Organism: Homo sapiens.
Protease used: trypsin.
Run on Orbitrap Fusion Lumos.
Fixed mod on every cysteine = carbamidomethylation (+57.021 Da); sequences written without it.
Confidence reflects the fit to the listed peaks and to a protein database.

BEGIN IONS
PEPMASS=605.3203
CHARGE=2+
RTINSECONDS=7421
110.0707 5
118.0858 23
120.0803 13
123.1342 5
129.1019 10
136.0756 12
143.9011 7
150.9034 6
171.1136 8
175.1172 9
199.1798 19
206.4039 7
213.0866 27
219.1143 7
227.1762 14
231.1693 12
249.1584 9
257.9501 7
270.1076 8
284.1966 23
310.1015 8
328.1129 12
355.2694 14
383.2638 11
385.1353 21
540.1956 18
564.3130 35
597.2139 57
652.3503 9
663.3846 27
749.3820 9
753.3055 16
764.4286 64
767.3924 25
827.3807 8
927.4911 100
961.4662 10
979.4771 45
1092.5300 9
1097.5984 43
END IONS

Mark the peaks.
118.0858  y1
231.1693  y2
827.3807  y8
227.1762  b2
284.1966  b3
383.2638  b4
767.3924  b8
979.4771  b10
749.3820  b8-H2O
961.4662  b10-H2O
199.1798  a2
355.2694  a4
270.1076  int(GPD)
328.1129  int(PDD)
385.1353  int(GPDD)
540.1956  int(PDDPD)

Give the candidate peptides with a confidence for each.
ILGVGPDDPDLV
Estimated probability: 99%

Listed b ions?
b2, b3, b4, b8 and b10.

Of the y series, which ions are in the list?
y1, y2 and y8.

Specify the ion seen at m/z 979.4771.
Identity of m/z 979.4771: b10 - the first 10 residues (ILGVGPDDPD), charge 1+.